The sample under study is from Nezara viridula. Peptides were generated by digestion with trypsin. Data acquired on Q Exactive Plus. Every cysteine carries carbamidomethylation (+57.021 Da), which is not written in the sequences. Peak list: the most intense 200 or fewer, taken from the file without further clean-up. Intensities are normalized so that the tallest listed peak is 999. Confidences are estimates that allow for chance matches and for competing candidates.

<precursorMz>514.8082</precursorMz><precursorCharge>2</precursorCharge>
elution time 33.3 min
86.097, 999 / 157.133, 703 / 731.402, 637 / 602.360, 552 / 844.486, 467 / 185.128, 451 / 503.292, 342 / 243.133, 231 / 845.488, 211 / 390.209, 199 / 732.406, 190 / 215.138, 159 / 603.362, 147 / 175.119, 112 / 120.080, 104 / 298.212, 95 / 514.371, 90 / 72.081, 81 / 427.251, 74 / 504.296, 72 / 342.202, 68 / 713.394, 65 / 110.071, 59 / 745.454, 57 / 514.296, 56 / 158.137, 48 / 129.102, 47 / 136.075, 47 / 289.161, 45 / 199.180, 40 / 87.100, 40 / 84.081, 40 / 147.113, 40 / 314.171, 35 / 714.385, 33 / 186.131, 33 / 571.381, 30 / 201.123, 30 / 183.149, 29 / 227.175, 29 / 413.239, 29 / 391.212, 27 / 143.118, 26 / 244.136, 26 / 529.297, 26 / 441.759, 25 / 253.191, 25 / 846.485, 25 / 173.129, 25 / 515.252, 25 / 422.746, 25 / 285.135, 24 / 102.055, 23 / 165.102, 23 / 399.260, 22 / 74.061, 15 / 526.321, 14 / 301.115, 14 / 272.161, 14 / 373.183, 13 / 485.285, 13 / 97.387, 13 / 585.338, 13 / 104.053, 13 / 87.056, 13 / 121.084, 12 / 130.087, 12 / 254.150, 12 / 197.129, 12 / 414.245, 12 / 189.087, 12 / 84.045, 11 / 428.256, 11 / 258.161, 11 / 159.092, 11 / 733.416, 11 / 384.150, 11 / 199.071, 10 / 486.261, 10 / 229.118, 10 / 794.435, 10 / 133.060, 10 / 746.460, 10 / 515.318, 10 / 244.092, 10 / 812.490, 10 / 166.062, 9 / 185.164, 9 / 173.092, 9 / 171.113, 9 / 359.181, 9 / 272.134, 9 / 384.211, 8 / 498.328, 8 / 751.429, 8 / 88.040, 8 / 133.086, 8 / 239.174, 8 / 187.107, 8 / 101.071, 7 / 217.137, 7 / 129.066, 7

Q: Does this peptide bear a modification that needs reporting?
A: No, none.

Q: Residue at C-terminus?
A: Arginine (R)

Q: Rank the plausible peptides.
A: AIIEVLTNR
Reliability: near certain
Alternatives: none found

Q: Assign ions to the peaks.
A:
86.097: imm L/I
157.133: a2
731.402: y6
602.360: y5
844.486: y7
185.128: b2
503.292: y4
243.133: IE internal
845.488: y7 isotope
390.209: y3
732.406: y6 isotope
215.138: LT internal
603.362: y5 isotope
175.119: y1
298.212: b3
72.081: imm V
427.251: b4
504.296: y4 isotope
342.202: IEV internal
713.394: y6-H2O
158.137: a2 isotope
289.161: y2
199.180: II-CO internal
87.100: imm L/I isotope
186.131: b2 isotope
201.123: EV-CO internal
227.175: II internal
391.212: y3 isotope
244.136: IE internal isotope
846.485: y7 2nd isotope
422.746: y7++
102.055: imm E
399.260: a4
74.061: imm T
526.321: b5
373.183: y3-NH3
485.285: y4-H2O
585.338: y5-NH3
87.056: imm N
197.129: LT-H2O internal
84.045: imm E-H2O
428.256: b4 isotope
733.416: y6 2nd isotope
486.261: y4-NH3
229.118: EV internal
272.134: y2-NH3
498.328: a5

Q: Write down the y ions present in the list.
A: y1, y2, y3, y4, y5, y6 and y7.

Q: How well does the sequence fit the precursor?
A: By calculation the m/z is 514.8086, which means an error of -0.7 ppm.

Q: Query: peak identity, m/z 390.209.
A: Identity of m/z 390.209: y3 - the last 3 residues (TNR), charge 1+.